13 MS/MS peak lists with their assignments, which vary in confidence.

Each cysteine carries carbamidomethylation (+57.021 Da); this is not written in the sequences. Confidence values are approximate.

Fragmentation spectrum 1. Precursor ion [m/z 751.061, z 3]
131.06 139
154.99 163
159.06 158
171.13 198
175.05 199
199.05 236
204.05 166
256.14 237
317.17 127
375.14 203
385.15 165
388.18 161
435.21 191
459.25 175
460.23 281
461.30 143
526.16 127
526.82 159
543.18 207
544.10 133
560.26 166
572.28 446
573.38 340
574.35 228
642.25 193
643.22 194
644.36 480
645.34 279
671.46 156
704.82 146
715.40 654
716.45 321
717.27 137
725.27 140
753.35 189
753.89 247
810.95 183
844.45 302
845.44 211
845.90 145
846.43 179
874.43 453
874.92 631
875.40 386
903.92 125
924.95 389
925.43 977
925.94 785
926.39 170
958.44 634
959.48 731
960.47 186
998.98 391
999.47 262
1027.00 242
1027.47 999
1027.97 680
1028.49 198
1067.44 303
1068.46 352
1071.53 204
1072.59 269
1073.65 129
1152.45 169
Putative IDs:
#1 TPGFTGADLANLLNEAAILTAR plus a sodium ion in place of a proton (+21.982 Da), site not determined	0.90
Protein match: ATP-dependent zinc metalloprotease FtsH (ftsH, Q10W04) | Neutral mass: 2250.161 Da
Ions assigned:
  171.13 a2
  175.05 y1
  199.05 b2
  256.14 b3
  375.14 a4
  385.15 b4-H2O or b8++
  460.23 y4
  543.18 b6-H2O
  644.36 y6
  704.82 b14++
  715.40 y7
  716.45 y7 isotope
  844.45 y8
  845.44 y8 isotope
  845.90 y16++
  874.92 y17++
  925.43 y18++
  958.44 y9
  998.98 y19++
  1027.47 y20++
  1067.44 b11
  1071.53 y10

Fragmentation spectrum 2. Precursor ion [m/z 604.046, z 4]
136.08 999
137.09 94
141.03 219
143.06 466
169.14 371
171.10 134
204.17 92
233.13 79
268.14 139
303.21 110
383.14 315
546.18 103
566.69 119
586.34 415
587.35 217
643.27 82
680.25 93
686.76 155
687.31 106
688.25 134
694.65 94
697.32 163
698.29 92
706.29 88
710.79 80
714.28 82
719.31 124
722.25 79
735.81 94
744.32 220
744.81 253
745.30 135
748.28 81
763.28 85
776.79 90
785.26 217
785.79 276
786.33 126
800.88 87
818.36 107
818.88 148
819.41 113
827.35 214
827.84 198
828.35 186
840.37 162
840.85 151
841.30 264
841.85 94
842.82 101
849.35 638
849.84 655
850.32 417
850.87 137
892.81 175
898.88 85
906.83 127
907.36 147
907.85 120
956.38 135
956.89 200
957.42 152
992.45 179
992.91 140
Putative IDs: none found
Neutral mass: 2412.155 Da

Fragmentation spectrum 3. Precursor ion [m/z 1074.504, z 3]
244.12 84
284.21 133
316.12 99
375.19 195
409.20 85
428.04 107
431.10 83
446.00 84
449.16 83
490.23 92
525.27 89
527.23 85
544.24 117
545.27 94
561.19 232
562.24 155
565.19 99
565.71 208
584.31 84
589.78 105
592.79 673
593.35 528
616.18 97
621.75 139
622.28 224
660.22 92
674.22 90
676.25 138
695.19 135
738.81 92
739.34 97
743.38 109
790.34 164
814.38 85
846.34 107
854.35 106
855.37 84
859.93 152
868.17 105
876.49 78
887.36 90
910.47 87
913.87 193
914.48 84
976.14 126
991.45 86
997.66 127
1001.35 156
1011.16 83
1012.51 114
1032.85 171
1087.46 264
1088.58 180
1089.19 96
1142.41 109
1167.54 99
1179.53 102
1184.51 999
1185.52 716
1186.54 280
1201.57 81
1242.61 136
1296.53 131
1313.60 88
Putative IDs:
#1 DMVQNHLM[Dioxidation]QLFSLTAM[Oxidation]EPPNSLDADSIR	0.45
#2 DM[Dioxidation]VQNHLMQLFSLTAM[Oxidation]EPPNSLDADSIR	0.40
The peaks do not settle the modification site.
Protein match: Glucose-6-phosphate 1-dehydrogenase (zwf, Q118F3) | Neutral mass: 3220.490 Da
Ions assigned (first sequence):
  375.19 y3
  490.23 y4
  544.24 y5-NH3 or y10++
  561.19 y5
  565.19 b9++
  592.79 y11++
  621.75 b10++
  676.25 y6
  738.81 b12++
  846.34 b14++
  876.49 y8
  1001.35 b8
  1087.46 y10
  1088.58 y10 isotope
  1167.54 y11-NH3
  1184.51 y11
  1185.52 y11 isotope
  1242.61 b10
  1296.53 y12-NH3
  1313.60 y12

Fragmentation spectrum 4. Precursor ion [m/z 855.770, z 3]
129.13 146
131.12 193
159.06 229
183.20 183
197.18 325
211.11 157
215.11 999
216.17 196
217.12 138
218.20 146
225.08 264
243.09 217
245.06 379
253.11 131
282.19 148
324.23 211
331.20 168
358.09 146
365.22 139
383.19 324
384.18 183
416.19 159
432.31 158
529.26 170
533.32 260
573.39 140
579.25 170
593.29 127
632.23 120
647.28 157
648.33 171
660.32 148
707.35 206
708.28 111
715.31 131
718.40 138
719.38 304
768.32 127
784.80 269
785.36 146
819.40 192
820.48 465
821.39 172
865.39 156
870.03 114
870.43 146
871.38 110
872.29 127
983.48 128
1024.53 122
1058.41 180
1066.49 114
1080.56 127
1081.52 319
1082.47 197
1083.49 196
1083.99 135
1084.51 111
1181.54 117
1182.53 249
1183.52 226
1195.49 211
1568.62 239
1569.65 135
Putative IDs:
#1 EIGTPIIMHDYLTGGFTAN[Deamidated]TTLAK	0.85
Mods: deamidation on N19 | Bonds covered: 11 of 23 | Neutral mass: 2564.288 Da
Ions assigned:
  129.13 y1-H2O
  215.11 a2
  218.20 y2
  225.08 b2-H2O
  243.09 b2
  282.19 b3-H2O
  331.20 y3
  383.19 b4-H2O
  432.31 y4
  533.32 y5
  593.29 b6-H2O
  648.33 y6
  719.38 y7
  820.48 y8
  821.39 y8 isotope
  1024.53 y10
  1081.52 y11
  1082.47 y11 isotope
  1182.53 y12
  1183.52 y12 isotope

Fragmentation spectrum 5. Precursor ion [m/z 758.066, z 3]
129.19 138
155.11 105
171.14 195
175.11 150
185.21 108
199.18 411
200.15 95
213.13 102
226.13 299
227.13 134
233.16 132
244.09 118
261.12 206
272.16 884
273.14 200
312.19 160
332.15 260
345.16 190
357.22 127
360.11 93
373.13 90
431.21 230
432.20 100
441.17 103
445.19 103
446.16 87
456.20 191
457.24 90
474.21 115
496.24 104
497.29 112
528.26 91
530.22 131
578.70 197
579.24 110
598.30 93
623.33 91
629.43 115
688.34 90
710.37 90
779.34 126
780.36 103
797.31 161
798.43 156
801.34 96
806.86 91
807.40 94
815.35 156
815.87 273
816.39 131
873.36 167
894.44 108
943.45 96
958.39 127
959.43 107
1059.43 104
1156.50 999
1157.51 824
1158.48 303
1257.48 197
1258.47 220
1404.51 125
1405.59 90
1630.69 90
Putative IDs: no confident match
Neutral mass: 2271.176 Da

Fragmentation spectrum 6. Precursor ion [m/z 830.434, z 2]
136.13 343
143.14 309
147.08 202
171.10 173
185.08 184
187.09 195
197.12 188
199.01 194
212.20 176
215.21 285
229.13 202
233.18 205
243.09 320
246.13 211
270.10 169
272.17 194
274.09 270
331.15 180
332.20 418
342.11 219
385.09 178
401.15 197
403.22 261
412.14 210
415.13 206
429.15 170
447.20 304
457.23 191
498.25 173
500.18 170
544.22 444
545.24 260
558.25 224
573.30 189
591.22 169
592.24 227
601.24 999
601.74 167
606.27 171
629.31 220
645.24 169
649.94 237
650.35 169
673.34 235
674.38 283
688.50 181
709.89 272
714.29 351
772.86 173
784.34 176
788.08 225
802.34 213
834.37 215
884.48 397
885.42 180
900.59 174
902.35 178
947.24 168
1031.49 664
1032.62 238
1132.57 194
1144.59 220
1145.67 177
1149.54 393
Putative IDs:
#1 IESGEIFGLLGPN[Deamidated]GAGK	0.98
Mods: deamidation on N13 | Bonds covered: 10 of 16 | Protein match: Daunorubicin resistance ABC transporter ATPase subunit (Tery_4160, Q10X58) | Neutral mass: 1658.853 Da
Ions assigned:
  147.08 y1
  187.09 y2-NH3
  243.09 b2
  332.20 y4
  429.15 y5-H2O
  447.20 y5
  498.25 b5-H2O
  544.22 y6
  601.24 y7
  629.31 b6
  714.29 y8
  884.48 y10
  885.42 y10 isotope
  1031.49 y11
  1032.62 y11 isotope
  1144.59 y12
  1145.67 y12 isotope

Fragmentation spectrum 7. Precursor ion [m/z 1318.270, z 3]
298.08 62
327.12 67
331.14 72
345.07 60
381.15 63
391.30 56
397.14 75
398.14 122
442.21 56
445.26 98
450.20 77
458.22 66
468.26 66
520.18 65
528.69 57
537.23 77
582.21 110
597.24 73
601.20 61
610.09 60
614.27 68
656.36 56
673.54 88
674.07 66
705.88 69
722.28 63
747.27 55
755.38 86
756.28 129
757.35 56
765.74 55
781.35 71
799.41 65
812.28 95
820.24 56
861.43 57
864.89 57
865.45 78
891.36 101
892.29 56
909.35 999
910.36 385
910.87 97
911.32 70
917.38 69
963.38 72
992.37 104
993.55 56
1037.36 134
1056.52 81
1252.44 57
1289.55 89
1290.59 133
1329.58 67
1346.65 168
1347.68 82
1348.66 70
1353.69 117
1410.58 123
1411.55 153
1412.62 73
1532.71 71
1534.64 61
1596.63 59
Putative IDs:
#1 TKDLESTGLGFMGM[Dioxidation]GVSGGEEGALWGPSLM[Oxidation]PGGTEASYK	0.15
#2 TKDLESTGLGFMGMGVSGGEEGALW[Dioxidation]GPSLM[Oxidation]PGGTEASYK	0.10
#3 TKDLESTGLGFM[Dioxidation]GMGVSGGEEGALWGPSLM[Oxidation]PGGTEASYK	0.10
The peaks do not settle the modification site.
Neutral mass: 3951.788 Da
Ions assigned (first sequence):
  327.12 b3-H2O
  345.07 b3
  397.14 y3
  450.20 y4-H2O
  458.22 b4
  468.26 y4
  528.69 y10++
  597.24 y5
  656.36 b6-H2O
  705.88 y14++
  755.38 y7
  812.28 y8
  891.36 y9-H2O or y17++
  909.35 y9
  910.36 y9 isotope
  1056.52 y10
  1353.69 y13
  1410.58 y14
  1596.63 y15

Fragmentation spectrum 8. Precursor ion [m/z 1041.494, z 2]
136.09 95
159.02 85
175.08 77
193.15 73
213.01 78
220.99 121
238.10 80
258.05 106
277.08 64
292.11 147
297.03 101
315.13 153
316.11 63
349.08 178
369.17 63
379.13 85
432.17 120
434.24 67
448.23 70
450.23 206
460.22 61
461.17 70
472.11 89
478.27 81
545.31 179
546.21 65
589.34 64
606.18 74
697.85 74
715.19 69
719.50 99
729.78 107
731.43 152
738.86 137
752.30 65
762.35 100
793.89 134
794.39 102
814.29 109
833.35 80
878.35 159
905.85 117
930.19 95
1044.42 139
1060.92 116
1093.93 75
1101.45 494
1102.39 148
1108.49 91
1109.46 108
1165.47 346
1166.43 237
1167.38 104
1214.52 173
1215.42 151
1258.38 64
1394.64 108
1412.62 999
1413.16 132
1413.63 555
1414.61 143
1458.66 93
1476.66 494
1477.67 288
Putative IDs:
#1 SAVGYQPTLGTEM[Oxidation]GELQER	0.99
Mods: oxidation on M13 | Bonds covered: 12 of 18 | Protein match: ATP synthase subunit beta (atpD, Q10Z38) | Neutral mass: 2080.973 Da | Termini: one end was not made by the enzyme
Ions assigned:
  136.09 Y immonium
  159.02 b2
  175.08 y1
  258.05 b3
  297.03 b4-H2O
  315.13 b4
  432.17 y3
  450.23 a5
  460.22 b5-H2O
  461.17 b5-NH3
  478.27 b5
  545.31 y4
  546.21 y4 isotope
  589.34 b6-NH3
  606.18 b6
  729.78 y13-H2O++
  731.43 y6
  738.86 y13++
  793.89 y14-H2O++
  878.35 y7
  1108.49 y9
  1165.47 y10
  1166.43 y10 isotope
  1458.66 y13-H2O
  1476.66 y13
  1477.67 y13 isotope

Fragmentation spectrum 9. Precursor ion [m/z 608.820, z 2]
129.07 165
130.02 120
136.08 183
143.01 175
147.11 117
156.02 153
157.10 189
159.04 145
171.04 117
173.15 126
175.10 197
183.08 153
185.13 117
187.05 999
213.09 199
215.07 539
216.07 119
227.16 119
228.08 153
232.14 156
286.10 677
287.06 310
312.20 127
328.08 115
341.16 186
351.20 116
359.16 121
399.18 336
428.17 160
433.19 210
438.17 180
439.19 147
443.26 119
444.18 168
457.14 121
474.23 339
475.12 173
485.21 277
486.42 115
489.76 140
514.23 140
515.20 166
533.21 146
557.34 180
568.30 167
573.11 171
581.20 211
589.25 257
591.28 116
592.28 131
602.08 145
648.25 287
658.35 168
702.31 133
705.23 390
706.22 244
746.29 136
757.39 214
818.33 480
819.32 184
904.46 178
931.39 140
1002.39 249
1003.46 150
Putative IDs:
#1 TIAIIGYGSQGH	0.99
Mods: none | Bonds covered: 10 of 11 | Protein match: Ketol-acid reductoisomerase (NADP(+)) (ilvC, Q10WP7) | Neutral mass: 1215.625 Da | Termini: one end was not made by the enzyme
Ions assigned:
  136.08 Y immonium
  156.02 y1
  187.05 a2
  213.09 y2
  215.07 b2
  286.10 b3
  341.16 y3
  399.18 b4
  428.17 y4
  485.21 y5
  648.25 y6
  705.23 y7
  818.33 y8
  819.32 y8 isotope
  931.39 y9
  1002.39 y10
  1003.46 y10 isotope

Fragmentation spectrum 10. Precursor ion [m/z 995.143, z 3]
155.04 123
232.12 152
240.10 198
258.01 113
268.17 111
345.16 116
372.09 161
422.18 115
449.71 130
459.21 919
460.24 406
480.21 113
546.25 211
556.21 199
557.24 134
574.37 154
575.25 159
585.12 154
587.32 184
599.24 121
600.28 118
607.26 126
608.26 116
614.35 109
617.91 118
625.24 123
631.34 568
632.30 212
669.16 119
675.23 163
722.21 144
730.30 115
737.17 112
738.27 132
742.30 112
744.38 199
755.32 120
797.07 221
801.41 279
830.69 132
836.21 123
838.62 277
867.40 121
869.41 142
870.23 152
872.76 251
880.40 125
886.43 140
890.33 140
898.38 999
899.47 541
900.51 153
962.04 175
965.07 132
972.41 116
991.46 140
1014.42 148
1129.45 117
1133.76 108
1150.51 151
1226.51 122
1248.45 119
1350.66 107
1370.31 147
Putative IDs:
#1 QAVSESGLNLDELLEQEDDPGLGN[Deamidated]GGLGR	0.85
Mods: deamidation on N24 | Bonds covered: 9 of 28 | Protein match: Alpha-1,4 glucan phosphorylase (Tery_3694, Q10YB9) | Neutral mass: 2982.407 Da
Ions assigned:
  232.12 y2
  345.16 y3
  449.71 y10++
  459.21 y5
  574.37 y6
  631.34 y7
  632.30 y7 isotope
  744.38 y8
  755.32 b8-NH3
  801.41 y9
  869.41 b9-NH3
  880.40 y10-H2O
  886.43 b9
  898.38 y10
  899.47 y10 isotope

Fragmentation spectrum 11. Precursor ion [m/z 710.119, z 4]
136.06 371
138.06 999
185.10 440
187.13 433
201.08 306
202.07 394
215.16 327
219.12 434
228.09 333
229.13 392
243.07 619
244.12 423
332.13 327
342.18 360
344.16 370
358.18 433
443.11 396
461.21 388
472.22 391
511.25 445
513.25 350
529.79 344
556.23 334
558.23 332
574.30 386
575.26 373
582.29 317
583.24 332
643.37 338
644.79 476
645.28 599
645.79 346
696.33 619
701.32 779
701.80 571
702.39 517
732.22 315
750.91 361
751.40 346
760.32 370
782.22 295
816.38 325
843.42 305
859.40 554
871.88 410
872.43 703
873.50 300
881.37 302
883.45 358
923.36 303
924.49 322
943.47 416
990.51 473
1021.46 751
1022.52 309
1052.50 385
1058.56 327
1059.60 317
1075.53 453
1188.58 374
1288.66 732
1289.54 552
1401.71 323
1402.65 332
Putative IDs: not identified
Neutral mass: 2836.447 Da

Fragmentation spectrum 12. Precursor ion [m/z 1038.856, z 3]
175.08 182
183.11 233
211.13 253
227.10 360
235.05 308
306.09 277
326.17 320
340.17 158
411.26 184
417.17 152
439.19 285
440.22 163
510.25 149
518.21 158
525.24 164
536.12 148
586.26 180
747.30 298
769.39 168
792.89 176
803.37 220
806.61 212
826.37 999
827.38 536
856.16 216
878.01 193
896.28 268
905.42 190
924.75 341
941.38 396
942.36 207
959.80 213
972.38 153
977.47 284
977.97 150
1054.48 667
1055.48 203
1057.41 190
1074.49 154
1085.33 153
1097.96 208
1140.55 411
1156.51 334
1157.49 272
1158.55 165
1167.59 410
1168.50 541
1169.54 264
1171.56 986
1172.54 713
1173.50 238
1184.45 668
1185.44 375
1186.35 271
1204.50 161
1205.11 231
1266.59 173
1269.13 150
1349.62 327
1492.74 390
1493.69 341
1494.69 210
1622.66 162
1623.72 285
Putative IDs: no reliable match
Neutral mass: 3113.546 Da

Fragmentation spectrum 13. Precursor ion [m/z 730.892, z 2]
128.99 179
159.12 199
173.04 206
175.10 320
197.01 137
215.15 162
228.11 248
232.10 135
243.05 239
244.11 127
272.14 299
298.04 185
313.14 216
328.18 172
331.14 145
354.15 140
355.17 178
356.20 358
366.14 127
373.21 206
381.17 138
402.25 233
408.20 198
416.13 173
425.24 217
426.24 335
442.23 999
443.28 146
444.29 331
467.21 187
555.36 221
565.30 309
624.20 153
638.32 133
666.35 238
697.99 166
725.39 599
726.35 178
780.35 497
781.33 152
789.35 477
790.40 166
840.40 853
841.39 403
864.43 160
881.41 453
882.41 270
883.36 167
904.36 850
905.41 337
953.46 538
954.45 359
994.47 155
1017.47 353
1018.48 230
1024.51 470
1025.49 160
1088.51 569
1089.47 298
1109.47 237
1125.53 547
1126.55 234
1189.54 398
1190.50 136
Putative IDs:
#1 TGITAIDSM[Oxidation]IPIGR	0.99
Mods: oxidation on M9 | Bonds covered: 10 of 13 | Protein match: ATP synthase subunit alpha (atpA, Q112Z6) | Neutral mass: 1459.769 Da | Termini: one end was not made by the enzyme
Ions assigned:
  159.12 b2
  175.10 y1
  215.15 y2-NH3
  232.10 y2
  272.14 b3
  328.18 y3-NH3
  355.17 b4-H2O
  373.21 b4
  416.13 a5
  425.24 y4-NH3
  426.24 b5-H2O
  442.23 y4
  443.28 y4 isotope
  444.29 b5
  555.36 y5
  789.35 y7
  790.40 y7 isotope
  904.36 y8
  905.41 y8 isotope
  1017.47 y9
  1018.48 y9 isotope
  1088.51 y10
  1089.47 y10 isotope
  1189.54 y11
  1190.50 y11 isotope

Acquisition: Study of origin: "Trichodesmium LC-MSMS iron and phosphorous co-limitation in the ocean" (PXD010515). The biological material was derived from Trichodesmium erythraeum IMS101. Cleaved with trypsin. Tandem mass spectra were obtained on Orbitrap Fusion. MS2 resolution: low (0.5 m/z tolerance).